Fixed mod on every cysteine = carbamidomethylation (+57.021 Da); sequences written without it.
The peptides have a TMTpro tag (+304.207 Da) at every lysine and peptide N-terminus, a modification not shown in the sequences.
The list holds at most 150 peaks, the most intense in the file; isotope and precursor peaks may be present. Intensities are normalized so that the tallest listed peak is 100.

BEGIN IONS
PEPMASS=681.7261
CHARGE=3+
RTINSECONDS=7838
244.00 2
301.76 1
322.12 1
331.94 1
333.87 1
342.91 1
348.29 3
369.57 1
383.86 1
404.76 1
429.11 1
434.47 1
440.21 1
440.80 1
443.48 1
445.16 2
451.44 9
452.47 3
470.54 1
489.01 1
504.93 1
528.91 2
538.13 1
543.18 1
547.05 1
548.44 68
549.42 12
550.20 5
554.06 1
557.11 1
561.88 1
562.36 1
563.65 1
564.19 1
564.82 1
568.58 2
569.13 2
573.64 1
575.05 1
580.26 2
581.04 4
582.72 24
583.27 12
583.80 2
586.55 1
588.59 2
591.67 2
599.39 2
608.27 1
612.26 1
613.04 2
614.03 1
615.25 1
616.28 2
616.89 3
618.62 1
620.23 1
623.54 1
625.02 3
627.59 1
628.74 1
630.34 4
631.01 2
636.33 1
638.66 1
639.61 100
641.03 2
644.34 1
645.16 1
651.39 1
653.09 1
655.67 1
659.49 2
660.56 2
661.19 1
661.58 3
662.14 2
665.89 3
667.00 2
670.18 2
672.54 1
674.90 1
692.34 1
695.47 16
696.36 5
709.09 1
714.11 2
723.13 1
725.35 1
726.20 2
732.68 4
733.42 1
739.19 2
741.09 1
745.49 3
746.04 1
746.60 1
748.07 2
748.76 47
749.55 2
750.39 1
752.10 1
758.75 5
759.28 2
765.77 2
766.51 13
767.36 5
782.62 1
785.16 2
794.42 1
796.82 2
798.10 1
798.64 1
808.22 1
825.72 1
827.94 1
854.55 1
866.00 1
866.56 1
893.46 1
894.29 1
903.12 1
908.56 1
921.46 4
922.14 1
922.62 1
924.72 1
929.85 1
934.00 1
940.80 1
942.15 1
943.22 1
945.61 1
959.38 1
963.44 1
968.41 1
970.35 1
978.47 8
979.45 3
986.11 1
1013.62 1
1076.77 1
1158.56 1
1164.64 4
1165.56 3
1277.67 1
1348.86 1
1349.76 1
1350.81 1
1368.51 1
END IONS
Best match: TVMGDLGWIAFPK, probability 0.99
Mods: only the fixed ones | Molecular formula: C84[13C]14H153N17[15N]4O23S | Calculated monoisotopic mass: 2042.1520 Da | Precursor mass error: +2.2 ppm | Intensity explained: 63% | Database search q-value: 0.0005 | Measured neutral mass: 2042.156 Da | Order not shown by the fragments: T1-L6
What each peak is: 451.44 y1 +K, 548.44 y2 +P, 695.47 y3 +F, 348.29 y3++, 766.51 y4 +A, 921.46 b6, 978.47 b7 +G, 1164.64 b8 +W, 582.72 b8++, 639.61 b9++ +I, 748.76 b11++ +AF, 630.34 b9-H2O++, 665.89 b10-H2O++, 549.42 y2 isotope, 696.36 y3 isotope, 767.36 y4 isotope, 979.45 b7 isotope, 1165.56 b8 isotope

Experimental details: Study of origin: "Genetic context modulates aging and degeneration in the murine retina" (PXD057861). The sample derives from Mus musculus. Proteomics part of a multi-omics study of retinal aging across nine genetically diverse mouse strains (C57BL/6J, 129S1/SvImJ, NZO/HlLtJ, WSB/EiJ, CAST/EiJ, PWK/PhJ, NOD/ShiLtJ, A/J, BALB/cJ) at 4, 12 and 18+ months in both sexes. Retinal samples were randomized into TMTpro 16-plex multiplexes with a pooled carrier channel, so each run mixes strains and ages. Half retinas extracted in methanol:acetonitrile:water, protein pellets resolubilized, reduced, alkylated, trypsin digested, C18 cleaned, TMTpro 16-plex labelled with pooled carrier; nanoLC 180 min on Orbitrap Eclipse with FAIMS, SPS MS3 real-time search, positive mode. Sample conditions: material: retina; mixed conditions: nine mouse strains at 4, 12 and 18 months, both sexes, plus pooled carrier channel. Protein cleavage by trypsin. The fragmentation method was CID, and the measurements were made on Orbitrap Eclipse. MS2 resolution: low (0.5 m/z tolerance).